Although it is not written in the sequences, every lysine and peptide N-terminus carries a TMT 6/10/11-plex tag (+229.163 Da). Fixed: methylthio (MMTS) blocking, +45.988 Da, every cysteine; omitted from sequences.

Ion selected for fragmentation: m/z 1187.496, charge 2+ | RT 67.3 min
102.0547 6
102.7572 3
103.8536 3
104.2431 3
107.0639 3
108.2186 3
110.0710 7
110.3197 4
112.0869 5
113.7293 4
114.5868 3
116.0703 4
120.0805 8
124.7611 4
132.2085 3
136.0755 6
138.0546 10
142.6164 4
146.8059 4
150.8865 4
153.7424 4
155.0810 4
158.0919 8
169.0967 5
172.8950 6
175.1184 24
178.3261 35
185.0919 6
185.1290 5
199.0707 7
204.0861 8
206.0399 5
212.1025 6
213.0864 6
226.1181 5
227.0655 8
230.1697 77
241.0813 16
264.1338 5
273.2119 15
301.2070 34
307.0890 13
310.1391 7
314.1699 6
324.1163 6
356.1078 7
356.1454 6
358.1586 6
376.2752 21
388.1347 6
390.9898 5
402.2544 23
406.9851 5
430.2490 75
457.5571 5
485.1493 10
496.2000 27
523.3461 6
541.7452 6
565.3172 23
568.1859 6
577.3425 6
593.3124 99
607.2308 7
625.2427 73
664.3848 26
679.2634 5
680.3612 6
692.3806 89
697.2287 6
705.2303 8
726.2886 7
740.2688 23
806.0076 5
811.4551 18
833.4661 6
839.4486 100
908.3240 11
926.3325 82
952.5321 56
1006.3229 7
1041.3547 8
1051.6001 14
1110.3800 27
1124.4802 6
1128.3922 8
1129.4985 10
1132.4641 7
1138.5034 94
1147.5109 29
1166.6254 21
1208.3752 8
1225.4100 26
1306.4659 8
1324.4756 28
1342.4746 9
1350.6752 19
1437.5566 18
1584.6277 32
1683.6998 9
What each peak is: [(175.12, "y1"), (324.12, "y2"), (496.20, "y4"), (625.24, "y5"), (740.27, "y6"), (926.33, "y8"), (1041.35, "y9"), (301.21, "b1"), (430.25, "b2"), (593.31, "b3"), (692.38, "b4"), (839.45, "b5"), (952.53, "b6"), (1051.60, "b7"), (1166.63, "b8"), (158.09, "y1-NH3"), (307.09, "y2-NH3"), (607.23, "y5-H2O"), (908.32, "y8-H2O"), (1110.38, "y10-H3PO4"), (1225.41, "y11-H3PO4"), (1324.48, "y12-H3PO4"), (1437.56, "y13-H3PO4"), (1584.63, "y14-H3PO4"), (1683.70, "y15-H3PO4"), (1350.68, "b10-H3PO4"), (273.21, "a1"), (402.25, "a2"), (565.32, "a3"), (664.38, "a4"), (811.46, "a5"), (1138.50, "p-H3PO4 2+"), (102.05, "imm. E"), (112.09, "imm. R-NH3"), (120.08, "imm. F"), (136.08, "imm. Y"), (230.17, "intact tag")]
Peptide: AEYVFIVDS(+79.97)DGEDEATCR (prob. 99%)
PTMs: phosphorylation on S9
Formula: C94[13C]4H150N22[15N]O39PS2
Intensity explained: 74%
Bond coverage: 15 of 17
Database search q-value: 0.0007
Taxon: Mus musculus
Observed mass: 2372.977 Da

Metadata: The biological source of the sample is Mus musculus. Recorded for this sample: strain: C57BL/6J; material: quadriceps muscle; extract: TiO2 phosphopeptide enrichment (acetyl-lysine flow-through); sex: female; mixed groups: young, aged, aged + Corylin, pooled reference. The digesting enzyme was trypsin. Instrument: Orbitrap Fusion Lumos.